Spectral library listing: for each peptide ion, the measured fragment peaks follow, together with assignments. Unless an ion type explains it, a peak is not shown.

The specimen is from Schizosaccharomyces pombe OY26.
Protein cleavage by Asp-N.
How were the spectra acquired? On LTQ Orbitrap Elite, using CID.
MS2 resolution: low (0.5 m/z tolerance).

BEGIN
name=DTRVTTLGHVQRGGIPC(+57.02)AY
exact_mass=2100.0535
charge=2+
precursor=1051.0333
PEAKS
m/z 510.2; h 36; assignment y4
m/z 994.0; h 999; assignment y18^2+
m/z 1314.7; h 22; assignment y12
m/z 1315.7; h 22; assignment y12 iso1
m/z 1574.8; h 22; assignment b15-17
m/z 1575.9; h 20; assignment b15-17 iso1
END
Conf.: 0.99

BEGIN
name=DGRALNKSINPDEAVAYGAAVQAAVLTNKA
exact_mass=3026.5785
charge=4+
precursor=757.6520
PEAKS
m/z 433.3; h 97; assignment y4
m/z 546.3; h 75; assignment y5
m/z 624.9; h 432; assignment b18^3+
m/z 627.3; h 85; assignment b6
m/z 628.2; h 34; assignment b6 iso1
m/z 645.5; h 59; assignment y6
m/z 648.6; h 382; assignment b19^3+
m/z 672.3; h 405; assignment b20^3+
m/z 705.3; h 354; assignment b21^3+
m/z 716.3; h 70; assignment y7
m/z 771.7; h 999; assignment b23^3+
m/z 787.4; h 38; assignment y8
m/z 791.2; h 139; assignment b15^2+
m/z 809.5; h 46; assignment y17^2+
m/z 826.7; h 348; assignment b16^2+
m/z 828.4; h 586; assignment b25^3+
m/z 866.2; h 341; assignment b26^3+
m/z 899.8; h 396; assignment b27^3+
m/z 915.5; h 42; assignment y9
m/z 936.7; h 195; assignment b18^2+
m/z 971.9; h 101; assignment b19^2+ or y29^3+
m/z 1007.8; h 358; assignment b20^2+
m/z 1057.4; h 176; assignment b21^2+
m/z 1121.3; h 36; assignment b22^2+
END
Conf.: 0.99

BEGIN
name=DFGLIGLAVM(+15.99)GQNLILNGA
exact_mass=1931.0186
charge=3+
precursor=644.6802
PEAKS
m/z 235.1; h 106; assignment a2
m/z 261.1; h 95; assignment y3
m/z 263.3; h 107; assignment b2
m/z 320.3; h 200; assignment b3
m/z 356.2; h 260; assignment y4-18
m/z 374.4; h 82; assignment y4
m/z 433.4; h 341; assignment b4
m/z 434.2; h 124; assignment b4 iso1
m/z 469.3; h 151; assignment y5-18
m/z 546.3; h 503; assignment b5
m/z 547.4; h 157; assignment b5 iso1
m/z 603.3; h 75; assignment b6
m/z 696.5; h 120; assignment y7-18
m/z 716.4; h 384; assignment b7
m/z 717.4; h 144; assignment b7 iso1
m/z 723.5; h 999; assignment b14^2+
m/z 780.4; h 987; assignment b15^2+
m/z 787.5; h 288; assignment b8
m/z 788.5; h 89; assignment b8 iso1
m/z 836.7; h 478; assignment b16^2+
m/z 886.5; h 139; assignment b9
m/z 887.6; h 92; assignment b9 iso1
m/z 893.4; h 65; assignment b17^2+
m/z 922.0; h 131; assignment b18^2+
m/z 1033.7; h 82; assignment b10
END
Conf.: 0.99

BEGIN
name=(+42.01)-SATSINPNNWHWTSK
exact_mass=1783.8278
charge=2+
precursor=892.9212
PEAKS
m/z 284.1; h 40; assignment b3-18
m/z 301.9; h 24; assignment b3
m/z 335.2; h 85; assignment y3
m/z 371.0; h 270; assignment b4-18
m/z 484.2; h 137; assignment b5-18
m/z 503.2; h 39; assignment y4-18
m/z 521.2; h 220; assignment y4
m/z 522.3; h 44; assignment y4 iso1
m/z 585.4; h 146; assignment y9^2+
m/z 640.2; h 30; assignment y5-18
m/z 642.3; h 130; assignment y10^2+
m/z 658.2; h 130; assignment y5
m/z 659.3; h 30; assignment y5 iso1
m/z 793.0; h 92; assignment y13^2+
m/z 844.3; h 108; assignment y6
m/z 845.4; h 26; assignment y6 iso1
m/z 958.4; h 72; assignment y7
m/z 1072.4; h 65; assignment y8
m/z 1127.4; h 60; assignment b10
m/z 1128.3; h 47; assignment b10 iso1
m/z 1151.5; h 89; assignment y9-18
m/z 1152.5; h 109; assignment y9-17
m/z 1153.4; h 52; assignment y9-17 iso1
m/z 1169.4; h 999; assignment y9
m/z 1170.5; h 447; assignment y9 iso1
m/z 1264.5; h 118; assignment b11
m/z 1266.5; h 149; assignment y10-17
m/z 1267.4; h 46; assignment y10-17 iso1
m/z 1283.5; h 531; assignment y10
m/z 1284.5; h 305; assignment y10 iso1
m/z 1379.6; h 26; assignment y11-17
m/z 1396.6; h 70; assignment y11
m/z 1397.6; h 31; assignment y11 iso1
m/z 1450.6; h 81; assignment b12
m/z 1451.5; h 39; assignment b12 iso1
m/z 1483.6; h 52; assignment y12
m/z 1484.8; h 34; assignment y12 iso1
m/z 1551.6; h 32; assignment b13
END
Conf.: 0.99

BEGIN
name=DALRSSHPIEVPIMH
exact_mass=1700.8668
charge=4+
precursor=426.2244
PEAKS
m/z 155.9; h 33; assignment y1
m/z 249.2; h 449; assignment y4^2+
m/z 287.1; h 42; assignment y2
m/z 369.6; h 84; assignment b10^3+
m/z 400.2; h 85; assignment y3
m/z 489.2; h 33; assignment b9^2+
m/z 497.2; h 413; assignment y4
m/z 498.2; h 91; assignment y4 iso1
m/z 506.3; h 130; assignment y13^3+
m/z 553.9; h 999; assignment b10^2+
m/z 603.5; h 704; assignment b11^2+
END
Conf.: 0.99